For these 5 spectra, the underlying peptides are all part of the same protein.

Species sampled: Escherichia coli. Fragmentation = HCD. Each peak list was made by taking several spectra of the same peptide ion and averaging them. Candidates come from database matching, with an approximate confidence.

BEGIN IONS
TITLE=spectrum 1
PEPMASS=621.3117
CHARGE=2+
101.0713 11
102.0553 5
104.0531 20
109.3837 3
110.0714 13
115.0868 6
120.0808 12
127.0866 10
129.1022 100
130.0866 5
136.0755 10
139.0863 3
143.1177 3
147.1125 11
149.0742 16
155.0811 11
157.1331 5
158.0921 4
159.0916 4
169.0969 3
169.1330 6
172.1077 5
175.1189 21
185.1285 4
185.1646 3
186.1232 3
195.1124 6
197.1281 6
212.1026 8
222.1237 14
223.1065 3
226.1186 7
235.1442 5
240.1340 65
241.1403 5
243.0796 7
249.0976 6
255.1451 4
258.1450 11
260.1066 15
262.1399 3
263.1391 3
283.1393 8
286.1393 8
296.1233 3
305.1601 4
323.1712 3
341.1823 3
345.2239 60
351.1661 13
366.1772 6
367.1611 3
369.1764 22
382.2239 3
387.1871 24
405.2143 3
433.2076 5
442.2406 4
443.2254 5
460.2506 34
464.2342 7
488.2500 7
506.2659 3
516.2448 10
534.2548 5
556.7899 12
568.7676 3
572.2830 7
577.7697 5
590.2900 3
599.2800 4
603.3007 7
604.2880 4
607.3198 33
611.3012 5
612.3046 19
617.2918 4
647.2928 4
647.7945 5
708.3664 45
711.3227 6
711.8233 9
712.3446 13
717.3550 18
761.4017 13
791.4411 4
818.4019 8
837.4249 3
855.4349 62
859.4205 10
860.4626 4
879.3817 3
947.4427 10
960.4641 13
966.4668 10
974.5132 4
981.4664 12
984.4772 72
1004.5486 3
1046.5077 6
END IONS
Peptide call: EKEFTFN[Deamidated]GIR - very high
Labelled peaks: 984.4772: y8, 240.1340: b2-H2O, 855.4349: y7, 345.2239: y3, 708.3664: y6, 460.2506: y4, 607.3198: y5, 387.1871: b3, 369.1764: b3-H2O, 175.1189: y1, 612.3046: parent-H2O++, 120.0808: immonium F, 556.7899: y9++, 258.1450: b2, 966.4668: y8-H2O, 516.2448: b4-H2O, 286.1393: int N[Deamidated]GI, 241.1403: b2-H2O iso1, 102.0553: a1, 443.2254: y4-NH3, 433.2076: int FN[Deamidated]GI, 534.2548: b4, 442.2406: y4-H2O, 617.2918: b5-H2O, 158.0921: y1-NH3, 405.2143: int KEF, 590.2900: y5-NH3, 506.2659: a4, 837.4249: y7-H2O, 879.3817: b7-H2O

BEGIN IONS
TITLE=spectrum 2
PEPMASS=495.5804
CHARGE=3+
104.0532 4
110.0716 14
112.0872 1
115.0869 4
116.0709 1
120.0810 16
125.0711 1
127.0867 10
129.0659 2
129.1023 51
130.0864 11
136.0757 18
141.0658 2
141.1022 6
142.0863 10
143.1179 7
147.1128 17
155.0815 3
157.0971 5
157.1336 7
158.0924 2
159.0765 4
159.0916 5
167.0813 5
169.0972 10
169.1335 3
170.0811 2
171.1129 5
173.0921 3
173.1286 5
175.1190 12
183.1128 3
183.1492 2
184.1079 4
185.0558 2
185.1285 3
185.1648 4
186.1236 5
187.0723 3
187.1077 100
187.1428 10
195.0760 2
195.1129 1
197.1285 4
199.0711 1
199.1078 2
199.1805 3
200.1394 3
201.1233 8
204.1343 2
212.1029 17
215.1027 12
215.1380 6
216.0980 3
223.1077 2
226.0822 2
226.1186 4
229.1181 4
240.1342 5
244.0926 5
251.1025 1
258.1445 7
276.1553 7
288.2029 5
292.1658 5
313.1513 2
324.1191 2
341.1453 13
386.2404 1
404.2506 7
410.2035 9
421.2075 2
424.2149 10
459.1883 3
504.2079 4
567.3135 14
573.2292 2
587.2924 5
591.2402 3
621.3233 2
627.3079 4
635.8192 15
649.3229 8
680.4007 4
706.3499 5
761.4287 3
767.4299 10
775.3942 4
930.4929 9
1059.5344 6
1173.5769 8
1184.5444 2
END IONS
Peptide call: DVPNEYSIYKEK - very high
Labelled peaks: 187.1077: a2, 129.1023: y1-H2O, 136.0757: immonium Y, 147.1128: y1, 635.8192: y10++, 567.3135: y4, 341.1453: int PNE, 215.1027: b2, 130.0864: y1-NH3, 767.4299: y6, 424.2149: y10+++, 930.4929: y7, 1173.5769: y9, 404.2506: y3, 258.1445: y2-H2O, 276.1553: y2, 1059.5344: y8, 587.2924: y9++, 627.3079: y10-NH3++, 680.4007: y5, 504.2079: int PNEY, 591.2402: int PNEYS, 421.2075: int YKE, 386.2404: y3-H2O

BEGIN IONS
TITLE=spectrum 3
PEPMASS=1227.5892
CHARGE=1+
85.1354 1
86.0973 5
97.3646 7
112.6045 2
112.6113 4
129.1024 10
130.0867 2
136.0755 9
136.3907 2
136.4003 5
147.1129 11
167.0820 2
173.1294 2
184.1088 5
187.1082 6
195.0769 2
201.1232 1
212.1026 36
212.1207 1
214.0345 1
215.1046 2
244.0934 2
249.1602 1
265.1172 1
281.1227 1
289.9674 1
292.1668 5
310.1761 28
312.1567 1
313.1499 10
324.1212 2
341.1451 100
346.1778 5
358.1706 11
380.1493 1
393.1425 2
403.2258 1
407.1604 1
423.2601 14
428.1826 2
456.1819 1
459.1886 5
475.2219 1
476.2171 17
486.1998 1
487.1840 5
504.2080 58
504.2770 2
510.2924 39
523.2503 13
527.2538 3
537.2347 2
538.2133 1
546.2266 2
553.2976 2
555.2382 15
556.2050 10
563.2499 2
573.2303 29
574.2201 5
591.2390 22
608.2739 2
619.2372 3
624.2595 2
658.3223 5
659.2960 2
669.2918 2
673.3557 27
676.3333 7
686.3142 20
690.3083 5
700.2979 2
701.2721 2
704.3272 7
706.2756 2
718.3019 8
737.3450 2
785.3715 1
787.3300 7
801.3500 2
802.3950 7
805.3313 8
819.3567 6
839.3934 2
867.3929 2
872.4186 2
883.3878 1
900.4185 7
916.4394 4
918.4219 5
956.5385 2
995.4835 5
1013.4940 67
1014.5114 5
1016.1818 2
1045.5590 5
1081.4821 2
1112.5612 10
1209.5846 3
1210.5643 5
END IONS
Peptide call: DVPNEYSIYK - very high
Labelled peaks: 341.1451: int PNE, 1013.4940: y8, 504.2080: int PNEY, 510.2924: y4, 310.1761: y2, 673.3557: y5, 591.2390: int PNEYS, 555.2382: b5, 423.2601: y3, 147.1129: y1, 1112.5612: y9, 129.1024: y1-H2O, 136.0755: immonium Y, 718.3019: b6, 805.3313: b7, 704.3272: int PNEYSI, 787.3300: b7-H2O, 900.4185: b8-H2O, 802.3950: y6, 187.1082: a2, 918.4219: b8, 1014.5114: y8 iso1, 86.0973: immonium L/I, 690.3083: a6, 292.1668: y2-H2O, 1210.5643: parent-NH3, 995.4835: y8-H2O, 916.4394: y7, 1209.5846: parent-H2O, 527.2538: a5, 1081.4821: b9, 537.2347: b5-H2O, 215.1046: b2, 700.2979: b6-H2O, 701.2721: b6-NH3, 312.1567: b3, 380.1493: int EYS, 407.1604: int NEY, 785.3715: y6-NH3, 538.2133: b5-NH3

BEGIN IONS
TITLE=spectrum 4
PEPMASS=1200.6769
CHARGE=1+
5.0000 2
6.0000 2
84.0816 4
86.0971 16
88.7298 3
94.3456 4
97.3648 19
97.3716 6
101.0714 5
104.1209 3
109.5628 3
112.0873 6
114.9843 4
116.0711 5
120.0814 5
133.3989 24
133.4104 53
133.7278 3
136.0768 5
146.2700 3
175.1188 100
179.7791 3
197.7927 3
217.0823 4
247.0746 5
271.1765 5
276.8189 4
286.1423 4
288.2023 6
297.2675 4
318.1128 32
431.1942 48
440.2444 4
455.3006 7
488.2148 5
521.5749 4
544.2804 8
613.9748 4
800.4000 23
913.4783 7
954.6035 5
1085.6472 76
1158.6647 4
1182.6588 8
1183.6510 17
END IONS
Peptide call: DMALIGQALIR - very high
Labelled peaks: 175.1188: y1, 1085.6472: y10, 431.1942: b4, 318.1128: b3, 800.4000: b8, 1183.6510: parent-NH3, 86.0971: immonium L/I, 544.2804: b5, 1182.6588: parent-H2O, 913.4783: b9, 112.0873: immonium R-NH3, 288.2023: y2, 101.0714: immonium Q, 954.6035: y9, 247.0746: b2

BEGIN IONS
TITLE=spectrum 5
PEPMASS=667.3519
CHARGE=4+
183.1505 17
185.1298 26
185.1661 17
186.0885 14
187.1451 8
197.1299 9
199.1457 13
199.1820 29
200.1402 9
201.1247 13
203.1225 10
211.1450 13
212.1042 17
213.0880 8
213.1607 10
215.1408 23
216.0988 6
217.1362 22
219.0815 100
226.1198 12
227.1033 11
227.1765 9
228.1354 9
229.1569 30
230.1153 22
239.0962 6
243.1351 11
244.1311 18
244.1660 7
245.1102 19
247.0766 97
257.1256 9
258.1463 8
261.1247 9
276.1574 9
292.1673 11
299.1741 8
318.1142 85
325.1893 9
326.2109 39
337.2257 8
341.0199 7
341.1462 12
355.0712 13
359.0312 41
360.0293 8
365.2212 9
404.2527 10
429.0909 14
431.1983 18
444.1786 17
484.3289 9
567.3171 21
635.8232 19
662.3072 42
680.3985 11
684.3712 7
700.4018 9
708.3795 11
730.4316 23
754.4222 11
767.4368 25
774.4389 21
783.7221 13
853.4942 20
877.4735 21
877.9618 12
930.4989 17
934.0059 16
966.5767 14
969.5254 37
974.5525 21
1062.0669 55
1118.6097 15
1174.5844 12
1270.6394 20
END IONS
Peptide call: DMALIGQALIRDVPNEYSIYKEK - very high
Labelled peaks: 219.0815: a2, 247.0766: b2, 318.1142: b3, 1062.0669: y18++, 969.5254: y16++, 199.1820: int LI-CO, 185.1298: int AL, 767.4368: y6, 567.3171: y4, 877.4735: y14++, 1270.6394: y10, 635.8232: y10++, 431.1983: b4, 212.1042: int PN, 930.4989: y7, 934.0059: y15++, 1118.6097: y19++, 186.0885: int GQ, 201.1247: int SI, 877.9618: y14++ iso1, 341.1462: int PNE, 292.1673: int YK, 680.3985: y5, 708.3795: y18+++, 404.2527: y3, 197.1299: int VP, 276.1574: y2, 227.1765: int LI, 257.1256: int GQA, 299.1741: int IGQ, 258.1463: y2-H2O

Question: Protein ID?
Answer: D-alanyl-D-alanine carboxypeptidase DacA (dacA, P0AEB2).

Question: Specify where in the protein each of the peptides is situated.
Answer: DMALIGQALIR (193-203), DMALIGQALIRDVPNEYSIYKEK (193-215), DVPNEYSIYK (204-213), DVPNEYSIYKEK (204-215), EKEFTFNGIR (214-223).

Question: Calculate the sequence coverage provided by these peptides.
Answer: 31 of 403 amino acid residues (8%).